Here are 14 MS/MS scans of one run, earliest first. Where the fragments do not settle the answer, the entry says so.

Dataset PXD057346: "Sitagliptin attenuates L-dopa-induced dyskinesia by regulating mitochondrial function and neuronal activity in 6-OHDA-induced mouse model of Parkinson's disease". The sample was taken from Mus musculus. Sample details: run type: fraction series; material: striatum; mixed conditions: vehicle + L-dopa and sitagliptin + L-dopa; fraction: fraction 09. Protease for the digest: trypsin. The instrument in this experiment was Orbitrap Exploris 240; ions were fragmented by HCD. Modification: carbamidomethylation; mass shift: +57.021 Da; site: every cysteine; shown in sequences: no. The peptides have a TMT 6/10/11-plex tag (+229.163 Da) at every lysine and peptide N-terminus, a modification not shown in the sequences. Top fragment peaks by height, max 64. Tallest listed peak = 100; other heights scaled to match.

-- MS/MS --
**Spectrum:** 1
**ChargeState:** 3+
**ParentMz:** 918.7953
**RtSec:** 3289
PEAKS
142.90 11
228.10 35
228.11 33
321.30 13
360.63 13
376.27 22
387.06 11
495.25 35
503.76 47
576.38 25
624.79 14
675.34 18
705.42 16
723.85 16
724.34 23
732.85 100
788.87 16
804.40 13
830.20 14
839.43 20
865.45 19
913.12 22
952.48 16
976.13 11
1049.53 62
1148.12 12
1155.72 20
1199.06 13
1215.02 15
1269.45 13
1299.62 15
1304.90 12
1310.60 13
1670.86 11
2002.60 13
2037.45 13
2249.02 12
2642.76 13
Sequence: DRRYADLTEDQLPSCESLK
Confidence in the match: 99%
Competing matches: none
Peak assignments: y1 at 376.27; b6-NH3^2 at 495.25; b6^2 at 503.76; y3 at 576.38; b9^2 at 675.34; y4 at 705.42; b10-H2O^2 at 723.85; b10-NH3^2 at 724.34; b10^2 at 732.85; y5 at 865.45; parent-NH3^3 at 913.12; y6 at 952.48; y7 at 1049.53

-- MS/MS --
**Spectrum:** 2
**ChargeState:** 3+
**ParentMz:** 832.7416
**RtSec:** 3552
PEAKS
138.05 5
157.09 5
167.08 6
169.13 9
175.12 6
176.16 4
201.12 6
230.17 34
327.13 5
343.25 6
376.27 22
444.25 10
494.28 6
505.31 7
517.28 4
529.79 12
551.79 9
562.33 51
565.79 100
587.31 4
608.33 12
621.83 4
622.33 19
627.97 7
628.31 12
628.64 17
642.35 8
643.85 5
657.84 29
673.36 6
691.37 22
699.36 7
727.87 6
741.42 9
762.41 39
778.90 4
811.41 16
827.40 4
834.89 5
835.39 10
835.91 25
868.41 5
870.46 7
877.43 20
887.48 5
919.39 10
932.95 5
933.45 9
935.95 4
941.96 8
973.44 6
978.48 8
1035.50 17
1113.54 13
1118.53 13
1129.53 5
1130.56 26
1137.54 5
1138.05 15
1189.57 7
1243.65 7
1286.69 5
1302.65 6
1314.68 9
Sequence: LCRVEQDLAM[Oxidation]GTDAEGEK
Confidence in the match: 99%
Competing matches: none
Peak assignments: intact tag at 230.17; b1 at 343.25; y1 at 376.27; b5^2 at 444.25; y2 at 505.31; y3 at 562.33; b7^2 at 565.79; b8^2 at 622.33; b3-NH3 at 642.35; b9^2 at 657.84; y4-H2O at 673.36; y4 at 691.37; b4-NH3 at 741.42; y5 at 762.41; parent-CH4SO^3 at 811.41; b5-NH3 at 870.46; y6 at 877.43; b5 at 887.48; y7 at 978.48; y8 at 1035.50; b7-NH3 at 1113.54; y9-CH4SO at 1118.53; b7 at 1130.56; y10-CH4SO at 1189.57; b8 at 1243.65; a9 at 1286.69; y11-CH4SO at 1302.65; b9 at 1314.68

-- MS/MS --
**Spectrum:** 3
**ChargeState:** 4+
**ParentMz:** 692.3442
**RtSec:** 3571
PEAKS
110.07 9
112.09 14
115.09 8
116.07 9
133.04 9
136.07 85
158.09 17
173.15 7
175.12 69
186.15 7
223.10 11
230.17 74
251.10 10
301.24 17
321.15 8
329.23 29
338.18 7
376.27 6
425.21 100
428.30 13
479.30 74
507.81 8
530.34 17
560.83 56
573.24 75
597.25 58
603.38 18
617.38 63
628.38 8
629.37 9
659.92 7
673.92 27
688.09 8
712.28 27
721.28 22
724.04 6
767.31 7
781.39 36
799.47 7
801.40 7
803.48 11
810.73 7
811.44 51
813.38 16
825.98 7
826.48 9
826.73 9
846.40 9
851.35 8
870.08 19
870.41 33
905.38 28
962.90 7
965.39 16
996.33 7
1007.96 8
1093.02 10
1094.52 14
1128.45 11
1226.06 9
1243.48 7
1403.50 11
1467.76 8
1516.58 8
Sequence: VVGKDYLLCDYNRDGDSYR
Confidence in the match: 99%
Competing matches: none
Peak assignments: R-NH3 immonium at 112.09; C(cam) immonium at 133.04; Y immonium at 136.07; y1-NH3 at 158.09; y1 at 175.12; internal-SY-CO at 223.10; intact tag at 230.17; internal-SY at 251.10; a1 at 301.24; y2-NH3 at 321.15; b1 at 329.23; y2 at 338.18; y3 at 425.21; b2 at 428.30; b5^2 at 479.30; b6^2 at 560.83; y9^2 at 573.24; y5 at 597.25; b7^2 at 617.38; internal-VGKD at 629.37; b8^2 at 673.92; parent-NH3^4 at 688.09; y6 at 712.28; b14^3 at 724.04; y12^2 at 767.31; b16^3 at 781.39; b10^2 at 811.44; y18^3 at 813.38; y7-NH3 at 851.35; y14^2 at 905.38; y15^2 at 962.90; y8-NH3 at 965.39; y9-NH3 at 1128.45; y10-NH3 at 1243.48; y11-NH3 at 1403.50; y12-NH3 at 1516.58

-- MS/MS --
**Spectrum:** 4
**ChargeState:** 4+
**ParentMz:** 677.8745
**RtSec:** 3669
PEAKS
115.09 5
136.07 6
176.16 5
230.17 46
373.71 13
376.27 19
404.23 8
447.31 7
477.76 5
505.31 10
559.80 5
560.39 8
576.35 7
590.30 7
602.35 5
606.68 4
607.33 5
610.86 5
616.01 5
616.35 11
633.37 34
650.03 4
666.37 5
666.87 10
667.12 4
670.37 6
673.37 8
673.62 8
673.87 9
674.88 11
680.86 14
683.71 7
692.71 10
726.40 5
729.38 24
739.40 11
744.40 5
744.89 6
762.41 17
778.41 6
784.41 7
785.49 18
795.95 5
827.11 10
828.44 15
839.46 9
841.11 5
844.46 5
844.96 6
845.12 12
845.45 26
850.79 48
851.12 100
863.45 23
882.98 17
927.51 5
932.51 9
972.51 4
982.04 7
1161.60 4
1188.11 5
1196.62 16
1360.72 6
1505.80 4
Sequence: SSWRVVSSIEQKTEGAEK
Confidence in the match: 99%
Competing matches: none
Peak assignments: intact tag at 230.17; b4^2 at 373.71; y1 at 376.27; b2 at 404.23; y2 at 505.31; b8^2 at 559.80; y3 at 576.35; b3 at 590.30; y7-NH3^2 at 602.35; y7^2 at 610.86; b12^3 at 616.01; b9^2 at 616.35; y4 at 633.37; y8-NH3^2 at 666.37; parent-H2O^4 at 673.37; parent-NH3^4 at 673.62; parent-NH3^4 13C at 673.87; y8^2 at 674.88; b10^2 at 680.86; b14^3 at 692.71; b4-NH3 at 729.38; y9^2 at 739.40; y5-H2O at 744.40; b11^2 at 744.89; y5 at 762.41; b17^3 at 778.41; y10^2 at 795.95; b5-NH3 at 828.44; y11^2 at 839.46; y6-H2O at 845.45; y6 at 863.45; y12^2 at 882.98; b6-NH3 at 927.51; y13^2 at 932.51; y14^2 at 982.04; b10 at 1360.72

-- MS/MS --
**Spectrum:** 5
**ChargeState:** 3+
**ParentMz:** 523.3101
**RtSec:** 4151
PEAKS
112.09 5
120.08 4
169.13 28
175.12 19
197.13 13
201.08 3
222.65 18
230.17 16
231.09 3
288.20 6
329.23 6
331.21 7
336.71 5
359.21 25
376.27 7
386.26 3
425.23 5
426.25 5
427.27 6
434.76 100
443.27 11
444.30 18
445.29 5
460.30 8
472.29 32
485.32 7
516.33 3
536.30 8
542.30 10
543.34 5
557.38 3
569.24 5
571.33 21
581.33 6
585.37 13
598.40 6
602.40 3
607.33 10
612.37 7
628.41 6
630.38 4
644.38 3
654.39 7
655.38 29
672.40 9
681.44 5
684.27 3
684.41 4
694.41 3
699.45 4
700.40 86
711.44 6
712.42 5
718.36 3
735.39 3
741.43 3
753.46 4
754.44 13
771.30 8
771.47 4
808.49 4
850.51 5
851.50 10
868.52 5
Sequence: EIIDPVLDRIR
Confidence in the match: 99%
Competing matches: none
Peak assignments: R-NH3 immonium at 112.09; internal-PV-CO at 169.13; y1 at 175.12; internal-PV at 197.13; y3^2 at 222.65; intact tag at 230.17; y2 at 288.20; a1 at 331.21; y5^2 at 336.71; b1 at 359.21; internal-IDPV at 425.23; y7-NH3^2 at 426.25; y3-NH3 at 427.27; y7^2 at 434.76; y3 at 444.30; b2 at 472.29; y4-NH3 at 542.30; a3 at 557.38; internal-PVLDR at 581.33; b3 at 585.37; y5-H2O at 654.39; y5-NH3 at 655.38; y5 at 672.40; internal-PVLDRI at 694.41; b4 at 700.40; y6-H2O at 753.46; y6-NH3 at 754.44; y6 at 771.47; y7-H2O at 850.51; y7-NH3 at 851.50; y7 at 868.52

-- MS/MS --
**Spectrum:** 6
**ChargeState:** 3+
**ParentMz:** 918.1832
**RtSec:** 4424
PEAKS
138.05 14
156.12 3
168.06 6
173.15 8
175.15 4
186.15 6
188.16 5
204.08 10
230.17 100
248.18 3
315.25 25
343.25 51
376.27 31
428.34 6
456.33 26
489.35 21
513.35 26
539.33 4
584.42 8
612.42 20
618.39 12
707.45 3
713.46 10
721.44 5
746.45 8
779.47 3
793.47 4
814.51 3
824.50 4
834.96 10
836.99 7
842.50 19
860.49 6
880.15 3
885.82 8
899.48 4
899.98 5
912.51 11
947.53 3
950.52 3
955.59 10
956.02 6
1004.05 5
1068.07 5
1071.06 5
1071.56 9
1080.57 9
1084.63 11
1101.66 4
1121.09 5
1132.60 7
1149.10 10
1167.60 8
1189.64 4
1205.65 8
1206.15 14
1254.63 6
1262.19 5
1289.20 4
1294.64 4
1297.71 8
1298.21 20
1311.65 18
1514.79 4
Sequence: LIGVTEIEKGSSYGNQELK
Confidence in the match: 99%
Competing matches: none
Peak assignments: intact tag at 230.17; a1 at 315.25; b1 at 343.25; y1 at 376.27; a2 at 428.34; b2 at 456.33; y2 at 489.35; b3 at 513.35; a4 at 584.42; b4 at 612.42; y3 at 618.39; b5 at 713.46; b9^2 at 721.44; y4 at 746.45; b11^2 at 793.47; a6 at 814.51; b6-H2O at 824.50; y11^2 at 834.96; b12^2 at 836.99; b6 at 842.50; y5 at 860.49; y12^2 at 899.48; y12^2 13C at 899.98; parent-NH3^3 at 912.51; b7 at 955.59; y13^2 at 956.02; b15^2 at 1004.05; b16^2 at 1068.07; y15^2 at 1071.06; y15^2 13C at 1071.56; y7 at 1080.57; b8 at 1084.63; b17^2 at 1132.60; y17^2 at 1149.10; y8 at 1167.60; y18^2 at 1205.65; y18^2 13C at 1206.15; y9 at 1254.63; y10-NH3 at 1294.64; y10 at 1311.65

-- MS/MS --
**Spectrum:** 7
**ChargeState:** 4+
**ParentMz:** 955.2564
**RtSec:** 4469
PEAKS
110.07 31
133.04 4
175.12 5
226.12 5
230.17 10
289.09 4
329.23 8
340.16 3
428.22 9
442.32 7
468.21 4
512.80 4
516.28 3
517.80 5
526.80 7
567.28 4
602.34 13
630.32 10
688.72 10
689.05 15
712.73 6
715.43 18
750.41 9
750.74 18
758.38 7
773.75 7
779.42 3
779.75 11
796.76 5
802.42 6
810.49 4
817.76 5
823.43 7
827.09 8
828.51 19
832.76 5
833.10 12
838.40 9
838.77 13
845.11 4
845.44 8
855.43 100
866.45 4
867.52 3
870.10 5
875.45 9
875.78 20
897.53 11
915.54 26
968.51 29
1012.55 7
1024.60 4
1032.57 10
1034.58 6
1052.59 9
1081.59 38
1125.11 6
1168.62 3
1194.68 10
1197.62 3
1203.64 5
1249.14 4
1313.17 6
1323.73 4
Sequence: VICILSHPIKNTNDANSCQIIIPQNQVNR
Confidence in the match: 99%
Competing matches: none
Peak assignments: H immonium at 110.07; C(cam) immonium at 133.04; y1 at 175.12; internal-PQ at 226.12; intact tag at 230.17; internal-CQ at 289.09; b1 at 329.23; internal-PQN at 340.16; y7^2 at 428.22; b2 at 442.32; internal-PQNQ at 468.21; y4 at 516.28; b7-H2O^2 at 517.80; b7^2 at 526.80; internal-PQNQV at 567.28; b3 at 602.34; y5 at 630.32; b14^3 at 688.72; b14^3 13C at 689.05; b4 at 715.43; b16^3 at 750.41; b16^3 13C at 750.74; y6 at 758.38; b17^3 at 779.42; b10^2 at 810.49; b5 at 828.51; b18^3 at 832.76; b18^3 13C at 833.10; y7-NH3 at 838.40; y7 at 855.43; b11^2 at 867.52; b19^3 at 875.45; b19^3 13C at 875.78; b6-H2O at 897.53; b6 at 915.54; y8 at 968.51; a7 at 1024.60; b14^2 at 1032.57; b7-H2O at 1034.58; b7 at 1052.59; y9 at 1081.59; b16^2 at 1125.11; b17^2 at 1168.62; y10 at 1194.68

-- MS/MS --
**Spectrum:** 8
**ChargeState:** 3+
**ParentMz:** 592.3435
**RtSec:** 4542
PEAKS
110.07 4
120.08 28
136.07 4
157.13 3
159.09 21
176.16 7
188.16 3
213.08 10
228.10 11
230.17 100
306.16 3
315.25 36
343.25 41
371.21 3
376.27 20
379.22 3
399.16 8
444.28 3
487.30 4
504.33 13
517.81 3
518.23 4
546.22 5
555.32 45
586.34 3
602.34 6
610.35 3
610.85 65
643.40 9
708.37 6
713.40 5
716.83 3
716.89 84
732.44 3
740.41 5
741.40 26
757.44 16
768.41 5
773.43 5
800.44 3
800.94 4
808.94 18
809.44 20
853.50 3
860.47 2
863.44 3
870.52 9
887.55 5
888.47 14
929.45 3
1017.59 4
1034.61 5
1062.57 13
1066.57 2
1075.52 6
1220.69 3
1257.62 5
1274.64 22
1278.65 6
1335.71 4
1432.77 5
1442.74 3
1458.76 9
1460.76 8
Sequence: IPDWFLNRQK
Confidence in the match: 99%
Competing matches: none
Peak assignments: F immonium at 120.08; W immonium at 159.09; internal-PD at 213.08; intact tag at 230.17; a1 at 315.25; b1 at 343.25; y1 at 376.27; y4-NH3^2 at 379.22; internal-PDW at 399.16; y5^2 at 444.28; y2-NH3 at 487.30; y2 at 504.33; y6^2 at 517.81; internal-PDWF at 546.22; b3 at 555.32; parent-H2O^3 at 586.34; y7-NH3^2 at 602.34; y7^2 at 610.85; y3-NH3 at 643.40; y9-NH3^2 at 708.37; a4 at 713.40; y9^2 at 716.89; b4 at 741.40; y4-NH3 at 757.44; a5 at 860.47; y5-NH3 at 870.52; y5 at 887.55; b5 at 888.47; y6-NH3 at 1017.59; y6 at 1034.61; y7 at 1220.69; y8 at 1335.71; y9 at 1432.77

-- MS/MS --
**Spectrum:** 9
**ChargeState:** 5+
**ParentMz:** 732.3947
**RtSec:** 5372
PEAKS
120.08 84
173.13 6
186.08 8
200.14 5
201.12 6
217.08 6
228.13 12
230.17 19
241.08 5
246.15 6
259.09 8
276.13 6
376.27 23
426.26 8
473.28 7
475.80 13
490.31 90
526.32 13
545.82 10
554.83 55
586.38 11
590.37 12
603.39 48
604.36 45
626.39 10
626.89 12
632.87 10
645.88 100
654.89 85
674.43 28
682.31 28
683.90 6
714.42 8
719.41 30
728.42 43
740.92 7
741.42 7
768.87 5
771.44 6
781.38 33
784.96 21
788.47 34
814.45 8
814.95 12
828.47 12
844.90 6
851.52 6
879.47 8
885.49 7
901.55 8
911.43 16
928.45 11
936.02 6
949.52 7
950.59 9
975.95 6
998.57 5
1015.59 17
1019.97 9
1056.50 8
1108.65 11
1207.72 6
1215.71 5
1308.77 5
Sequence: RTVPPAVTGVTFLSGGQSEEEASINLNAINK
Confidence in the match: 99%
Competing matches: none
Peak assignments: F immonium at 120.08; internal-TV-CO at 173.13; internal-GQ at 186.08; internal-IN-CO at 200.14; internal-TV at 201.12; internal-SE at 217.08; internal-IN at 228.13; intact tag at 230.17; internal-EE-H2O at 241.08; internal-EE at 259.09; y1 at 376.27; b6^2 at 426.26; y2-NH3 at 473.28; b7^2 at 475.80; y2 at 490.31; b8^2 at 526.32; b9-H2O^2 at 545.82; b9^2 at 554.83; b3 at 586.38; y3 at 603.39; b10^2 at 604.36; b11-H2O^2 at 645.88; b11^2 at 654.89; y4 at 674.43; b12-H2O^2 at 719.41; b12^2 at 728.42; y5-NH3 at 771.44; b13^2 at 784.96; y5 at 788.47; b14^2 at 828.47; b6 at 851.52; b16^2 at 885.49; y6 at 901.55; b17^2 at 949.52; b7 at 950.59; y7-NH3 at 998.57; y7 at 1015.59; b9 at 1108.65; b10 at 1207.72; y9 at 1215.71; b11 at 1308.77

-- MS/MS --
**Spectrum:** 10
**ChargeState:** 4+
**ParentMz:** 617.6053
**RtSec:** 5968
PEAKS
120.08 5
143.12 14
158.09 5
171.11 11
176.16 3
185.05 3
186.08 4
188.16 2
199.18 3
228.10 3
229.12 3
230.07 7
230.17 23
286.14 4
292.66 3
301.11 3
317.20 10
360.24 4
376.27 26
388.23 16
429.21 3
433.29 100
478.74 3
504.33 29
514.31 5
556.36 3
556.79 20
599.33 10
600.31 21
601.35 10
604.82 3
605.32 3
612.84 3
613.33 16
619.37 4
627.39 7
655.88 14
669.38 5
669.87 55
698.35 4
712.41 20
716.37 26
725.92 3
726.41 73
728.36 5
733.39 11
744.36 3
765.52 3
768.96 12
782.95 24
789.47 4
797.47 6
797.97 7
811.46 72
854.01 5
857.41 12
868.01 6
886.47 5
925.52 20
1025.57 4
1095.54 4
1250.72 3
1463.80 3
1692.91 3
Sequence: SAPDQEVRILLLGLDNAGK
Confidence in the match: 99%
Competing matches: none
Peak assignments: internal-LG-CO at 143.12; internal-NA-CO at 158.09; internal-LG at 171.11; internal-NA at 186.08; internal-EV at 229.12; internal-DN at 230.07; intact tag at 230.17; internal-GLD at 286.14; internal-DNA at 301.11; b1 at 317.20; a2 at 360.24; y1 at 376.27; b2 at 388.23; y2 at 433.29; y3 at 504.33; b8^2 at 556.79; b4 at 600.31; y4-NH3 at 601.35; b9-NH3^2 at 604.82; b9-NH3^2 13C at 605.32; b9^2 at 613.33; b10^2 at 669.87; y5-NH3 at 716.37; b11^2 at 726.41; b5 at 728.36; y5 at 733.39; b12^2 at 782.95; b13^2 at 811.46; b6 at 857.41; b14^2 at 868.01; y7-NH3 at 886.47; b15^2 at 925.52; b8-NH3 at 1095.54

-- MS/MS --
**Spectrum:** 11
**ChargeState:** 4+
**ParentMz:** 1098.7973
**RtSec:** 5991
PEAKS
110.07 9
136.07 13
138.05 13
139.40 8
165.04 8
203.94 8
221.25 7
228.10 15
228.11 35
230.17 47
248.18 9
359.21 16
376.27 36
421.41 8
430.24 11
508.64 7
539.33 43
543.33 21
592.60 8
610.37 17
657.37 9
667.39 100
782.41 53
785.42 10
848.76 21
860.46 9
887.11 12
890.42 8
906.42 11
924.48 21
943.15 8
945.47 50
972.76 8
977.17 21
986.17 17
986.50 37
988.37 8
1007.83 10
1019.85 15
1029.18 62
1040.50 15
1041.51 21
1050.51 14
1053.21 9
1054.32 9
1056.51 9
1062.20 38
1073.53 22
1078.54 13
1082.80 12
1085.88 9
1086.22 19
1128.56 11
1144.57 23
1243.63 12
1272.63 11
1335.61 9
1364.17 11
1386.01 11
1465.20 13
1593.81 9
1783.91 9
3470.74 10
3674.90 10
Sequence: EAINQGM[Oxidation]DEELERDEKVFLLGEEVAQYDGAYK
Confidence in the match: 90%
Competing matches: none
Peak assignments: Y immonium at 136.07; intact tag at 230.17; b1 at 359.21; y1 at 376.27; b2 at 430.24; y2 at 539.33; b3 at 543.33; y3 at 610.37; b4 at 657.37; y4 at 667.39; y5 at 782.41; b5 at 785.42; y6 at 945.47; b8-CH4SO at 1040.50; b23^3 at 1050.51; y7-NH3 at 1056.51; y7 at 1073.53; parent-CH4SO^4 at 1082.80; y8 at 1144.57; y9 at 1243.63

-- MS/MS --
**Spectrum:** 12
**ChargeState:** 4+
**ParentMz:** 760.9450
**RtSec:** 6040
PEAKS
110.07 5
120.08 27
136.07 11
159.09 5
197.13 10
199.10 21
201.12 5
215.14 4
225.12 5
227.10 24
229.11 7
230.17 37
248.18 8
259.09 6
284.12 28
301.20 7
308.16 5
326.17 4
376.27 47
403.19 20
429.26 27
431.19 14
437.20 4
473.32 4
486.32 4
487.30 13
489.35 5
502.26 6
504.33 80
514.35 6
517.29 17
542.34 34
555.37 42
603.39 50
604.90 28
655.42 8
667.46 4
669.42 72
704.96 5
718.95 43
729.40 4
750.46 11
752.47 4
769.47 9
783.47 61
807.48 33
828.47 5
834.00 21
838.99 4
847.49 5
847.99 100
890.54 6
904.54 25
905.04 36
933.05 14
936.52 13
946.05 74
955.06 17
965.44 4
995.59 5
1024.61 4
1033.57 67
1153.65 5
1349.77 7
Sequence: AQLPLKVEVEEITVPEGFVQK
Confidence in the match: 99%
Competing matches: none
Peak assignments: F immonium at 120.08; internal-VP at 197.13; internal-PE-CO at 199.10; internal-TV at 201.12; internal-IT at 215.14; internal-PE at 227.10; internal-VE at 229.11; intact tag at 230.17; internal-EE at 259.09; internal-PEG at 284.12; b1 at 301.20; internal-VPE-H2O at 308.16; internal-VPE at 326.17; y1 at 376.27; b2 at 429.26; internal-PEGF at 431.19; y2-H2O at 486.32; y2-NH3 at 487.30; y2 at 504.33; a3 at 514.35; y7^2 at 517.29; b3 at 542.34; b6^2 at 555.37; y3 at 603.39; b7^2 at 604.90; internal-PLKV at 667.46; b8^2 at 669.42; b9^2 at 718.95; y11-H2O^2 at 729.40; y4 at 750.46; b5 at 752.47; b10^2 at 783.47; y5 at 807.48; b11-H2O^2 at 838.99; b11^2 at 847.99; b12^2 at 904.54; b12^2 13C at 905.04; y6 at 936.52; b13-H2O^2 at 946.05; b13^2 at 955.06; b14-H2O^2 at 995.59; y7 at 1033.57

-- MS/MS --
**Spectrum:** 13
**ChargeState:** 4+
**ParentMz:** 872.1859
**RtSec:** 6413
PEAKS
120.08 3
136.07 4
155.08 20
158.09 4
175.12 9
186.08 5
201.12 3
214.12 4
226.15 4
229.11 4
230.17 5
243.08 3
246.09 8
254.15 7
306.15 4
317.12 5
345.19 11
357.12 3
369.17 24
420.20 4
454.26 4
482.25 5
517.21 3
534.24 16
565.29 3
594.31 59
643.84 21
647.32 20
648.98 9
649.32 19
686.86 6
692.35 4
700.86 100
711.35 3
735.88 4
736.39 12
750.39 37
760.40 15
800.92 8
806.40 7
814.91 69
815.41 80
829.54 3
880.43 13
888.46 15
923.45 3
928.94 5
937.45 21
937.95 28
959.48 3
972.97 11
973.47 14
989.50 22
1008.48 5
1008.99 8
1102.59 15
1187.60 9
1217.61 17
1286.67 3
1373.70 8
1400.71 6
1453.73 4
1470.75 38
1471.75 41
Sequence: DLRNVSTGDVNVEMNAAPGVDLTQLLNNMR
Confidence in the match: 99%
Competing matches: none
Peak assignments: internal-PG at 155.08; y1-NH3 at 158.09; y1 at 175.12; internal-NA at 186.08; internal-VE-CO at 201.12; internal-NV at 214.12; internal-VE at 229.11; intact tag at 230.17; internal-MN at 246.09; internal-PGV at 254.15; y2 at 306.15; internal-MNA at 317.12; b1 at 345.19; internal-PGVD at 369.17; y3 at 420.20; internal-PGVDL at 482.25; y4-NH3 at 517.21; y4 at 534.24; b9^2 at 594.31; b10^2 at 643.84; y5 at 647.32; b11-NH3^2 at 692.35; b11^2 at 700.86; y13^2 at 735.88; b12^2 at 750.39; y6 at 760.40; b13-NH3^2 at 806.40; b13^2 at 814.91; b13^2 13C at 815.41; b14^2 at 880.43; y7 at 888.46; b15-NH3^2 at 928.94; b15^2 at 937.45; b15^2 13C at 937.95; b16^2 at 972.97; b16^2 13C at 973.47; y8 at 989.50; b17^2 at 1008.48; b17^2 13C at 1008.99; y9 at 1102.59; b9 at 1187.60; y10 at 1217.61; b10 at 1286.67; y12 at 1373.70; b11 at 1400.71; y13-NH3 at 1453.73; y13 at 1470.75; y13 13C at 1471.75

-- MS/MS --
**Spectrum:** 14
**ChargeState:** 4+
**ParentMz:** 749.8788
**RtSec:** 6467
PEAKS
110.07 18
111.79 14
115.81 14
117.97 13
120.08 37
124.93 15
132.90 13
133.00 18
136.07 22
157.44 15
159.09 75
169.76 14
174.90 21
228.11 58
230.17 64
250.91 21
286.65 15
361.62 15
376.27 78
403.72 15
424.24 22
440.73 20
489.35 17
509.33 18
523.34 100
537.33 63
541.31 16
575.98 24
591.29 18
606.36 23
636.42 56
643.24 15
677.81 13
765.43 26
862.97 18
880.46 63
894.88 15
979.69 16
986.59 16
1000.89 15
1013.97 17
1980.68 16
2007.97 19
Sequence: HGIVEDWDLMERFM[Oxidation]EQVIFK
Confidence in the match: 55%
Competing matches: HGIVEDWDLM[Oxidation]ERFMEQVIFK (confidence 35%)
Positional isomers that this scan does not fully resolve.
Peak assignments (top candidate): H immonium at 110.07; F immonium at 120.08; W immonium at 159.09; intact tag at 230.17; y1 at 376.27; b2 at 424.24; b6^2 at 440.73; a3 at 509.33; y2 at 523.34; b3 at 537.33; b8^2 at 591.29; y3 at 636.42; b5 at 765.43; b6 at 880.46